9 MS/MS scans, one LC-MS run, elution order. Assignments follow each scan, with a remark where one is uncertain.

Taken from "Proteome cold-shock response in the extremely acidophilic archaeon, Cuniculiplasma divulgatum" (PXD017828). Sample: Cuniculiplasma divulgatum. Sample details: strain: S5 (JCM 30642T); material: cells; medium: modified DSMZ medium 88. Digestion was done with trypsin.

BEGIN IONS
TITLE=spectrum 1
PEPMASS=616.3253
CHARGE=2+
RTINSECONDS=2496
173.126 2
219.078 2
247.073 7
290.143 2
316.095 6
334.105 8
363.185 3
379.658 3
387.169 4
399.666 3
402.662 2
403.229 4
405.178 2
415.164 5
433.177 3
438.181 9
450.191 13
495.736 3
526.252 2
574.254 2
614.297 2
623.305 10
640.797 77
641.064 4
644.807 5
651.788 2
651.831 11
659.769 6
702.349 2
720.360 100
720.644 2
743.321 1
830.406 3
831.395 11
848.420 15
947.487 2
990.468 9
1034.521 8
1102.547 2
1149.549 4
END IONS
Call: KLPENNFVDR (tentative)
Explained peaks:
290.143 y2
495.736 y8(2+)
990.468 y8

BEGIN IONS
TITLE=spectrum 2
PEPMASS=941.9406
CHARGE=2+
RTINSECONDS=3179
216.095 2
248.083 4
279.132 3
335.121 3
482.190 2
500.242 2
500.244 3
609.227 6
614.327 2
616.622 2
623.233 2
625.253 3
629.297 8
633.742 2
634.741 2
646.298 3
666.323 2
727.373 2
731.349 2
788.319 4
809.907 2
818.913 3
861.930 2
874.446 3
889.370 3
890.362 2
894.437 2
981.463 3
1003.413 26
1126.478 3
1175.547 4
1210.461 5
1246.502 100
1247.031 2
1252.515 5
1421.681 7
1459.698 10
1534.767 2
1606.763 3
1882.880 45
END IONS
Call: C[Carbamidomethyl]STIFVGHSVNDDYIR (good)
Precursor error: -0.7 ppm; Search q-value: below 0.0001
Explained peaks:
629.297 y11-NH3(2+)
809.907 y14-NH3(2+)
861.930 y15(2+)
894.437 y7
981.463 y8
1175.547 y10
1421.681 y12
1534.767 y13
1882.880 precursor

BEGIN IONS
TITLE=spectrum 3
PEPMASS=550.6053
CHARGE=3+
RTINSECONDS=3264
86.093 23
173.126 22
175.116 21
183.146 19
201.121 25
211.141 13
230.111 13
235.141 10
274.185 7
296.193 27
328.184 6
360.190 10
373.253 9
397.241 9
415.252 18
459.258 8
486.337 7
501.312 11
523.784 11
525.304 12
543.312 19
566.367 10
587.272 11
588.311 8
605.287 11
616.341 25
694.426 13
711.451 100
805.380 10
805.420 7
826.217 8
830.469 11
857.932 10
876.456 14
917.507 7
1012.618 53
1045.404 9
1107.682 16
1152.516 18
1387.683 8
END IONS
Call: VYPVPYEVDQDVAR (good)
Precursor error: -9.5 ppm; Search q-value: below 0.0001
Explained peaks:
175.116 y1
235.141 a2
360.190 b3
459.258 b4
587.272 y10-H2O(2+)
588.311 y5
1387.683 y12

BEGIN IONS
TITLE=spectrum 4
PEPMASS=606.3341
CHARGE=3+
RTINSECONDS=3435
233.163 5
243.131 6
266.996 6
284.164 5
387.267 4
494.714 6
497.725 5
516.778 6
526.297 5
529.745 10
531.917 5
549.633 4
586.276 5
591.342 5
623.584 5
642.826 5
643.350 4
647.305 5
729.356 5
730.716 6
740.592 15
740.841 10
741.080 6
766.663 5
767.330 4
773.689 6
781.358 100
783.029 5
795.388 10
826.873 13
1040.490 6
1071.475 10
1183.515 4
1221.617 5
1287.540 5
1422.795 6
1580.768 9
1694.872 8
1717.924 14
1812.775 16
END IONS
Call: VAEKPLFEFINEKPR (tentative)
Explained peaks:
516.778 y8(2+)
549.633 y13(3+)
643.350 y5
1717.924 y14

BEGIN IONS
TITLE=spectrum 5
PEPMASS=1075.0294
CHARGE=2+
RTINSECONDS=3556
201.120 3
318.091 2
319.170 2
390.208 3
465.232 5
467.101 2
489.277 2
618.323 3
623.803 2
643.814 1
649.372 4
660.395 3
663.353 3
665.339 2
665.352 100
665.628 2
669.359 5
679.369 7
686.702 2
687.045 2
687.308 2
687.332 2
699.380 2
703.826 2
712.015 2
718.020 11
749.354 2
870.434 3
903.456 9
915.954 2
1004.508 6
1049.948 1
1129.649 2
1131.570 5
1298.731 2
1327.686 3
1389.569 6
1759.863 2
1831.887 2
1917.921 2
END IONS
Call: VEGGGATGGLAFQTGVEEVASGR (good)
Precursor error: -0.2 ppm; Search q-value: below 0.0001
Explained peaks:
201.120 a2
319.170 y3
390.208 y4
489.277 y5
618.323 y6
870.434 b11
903.456 y9
1004.508 y10
1759.863 b19
1917.921 b21

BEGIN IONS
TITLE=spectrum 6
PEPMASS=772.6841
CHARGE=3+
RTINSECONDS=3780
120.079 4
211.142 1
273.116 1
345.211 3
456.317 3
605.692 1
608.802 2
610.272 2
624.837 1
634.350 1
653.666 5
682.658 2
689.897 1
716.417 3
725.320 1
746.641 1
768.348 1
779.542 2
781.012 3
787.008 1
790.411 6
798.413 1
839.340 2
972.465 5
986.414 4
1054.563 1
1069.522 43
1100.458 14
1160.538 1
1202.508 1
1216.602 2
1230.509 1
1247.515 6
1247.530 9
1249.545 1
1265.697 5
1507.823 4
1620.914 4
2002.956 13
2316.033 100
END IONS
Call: YTDKDDTFNFPYSTFEPTK (good)
Precursor error: +1.5 ppm; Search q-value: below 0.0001
Explained peaks:
120.079 immonium F
345.211 y3
608.802 y10(2+)
725.320 internal PYSTFE
839.340 b7
972.465 y8
986.414 b8
1069.522 y9
1100.458 b9
1216.602 y10
1230.509 b10-NH3
1247.515 b10
2316.033 precursor

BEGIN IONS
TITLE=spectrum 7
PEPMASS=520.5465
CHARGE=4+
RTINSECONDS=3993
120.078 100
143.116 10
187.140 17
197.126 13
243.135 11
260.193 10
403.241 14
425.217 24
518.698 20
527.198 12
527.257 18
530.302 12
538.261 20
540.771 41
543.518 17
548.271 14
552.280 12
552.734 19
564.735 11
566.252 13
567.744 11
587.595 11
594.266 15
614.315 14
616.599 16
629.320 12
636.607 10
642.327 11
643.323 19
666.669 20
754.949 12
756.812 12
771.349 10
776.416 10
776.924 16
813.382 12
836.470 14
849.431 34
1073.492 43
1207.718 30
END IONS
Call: LFFYTTVPWKPKPLVDK (tentative)
Explained peaks:
403.241 y10(3+)
754.949 y13(2+)
836.470 y14(2+)
1207.718 y10

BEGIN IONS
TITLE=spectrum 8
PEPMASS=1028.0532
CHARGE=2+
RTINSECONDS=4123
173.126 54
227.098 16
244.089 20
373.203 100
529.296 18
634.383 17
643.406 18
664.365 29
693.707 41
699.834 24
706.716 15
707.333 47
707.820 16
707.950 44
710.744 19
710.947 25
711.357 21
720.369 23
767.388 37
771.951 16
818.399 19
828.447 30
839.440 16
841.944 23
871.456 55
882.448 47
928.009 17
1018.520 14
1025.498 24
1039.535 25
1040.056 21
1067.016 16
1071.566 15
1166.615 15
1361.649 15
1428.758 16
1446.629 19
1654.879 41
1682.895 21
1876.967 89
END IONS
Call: TVISPEPFLSINEVGVPEK (good)
Precursor error: -0.8 ppm; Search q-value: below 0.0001
Explained peaks:
173.126 a2
373.203 y3
529.296 y5
871.456 b8
928.009 y17(2+)
1071.566 b10
1428.758 y13
1654.879 y15
1682.895 b16

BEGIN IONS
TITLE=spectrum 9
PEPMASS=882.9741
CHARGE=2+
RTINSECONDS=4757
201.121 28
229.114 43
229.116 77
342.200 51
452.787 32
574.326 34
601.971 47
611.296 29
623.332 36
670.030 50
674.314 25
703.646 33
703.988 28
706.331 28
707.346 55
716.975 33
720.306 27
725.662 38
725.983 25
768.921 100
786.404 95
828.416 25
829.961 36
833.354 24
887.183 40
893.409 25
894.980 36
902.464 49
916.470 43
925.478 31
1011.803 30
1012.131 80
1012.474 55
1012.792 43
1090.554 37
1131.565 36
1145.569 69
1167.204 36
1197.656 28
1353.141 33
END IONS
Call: EVIPELNAIYTFVEK (good)
Precursor error: -0.5 ppm; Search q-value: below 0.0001
Explained peaks:
201.121 a2
229.116 b2
342.200 b3
623.332 y5
768.921 y13(2+)
786.404 y6
1197.656 y10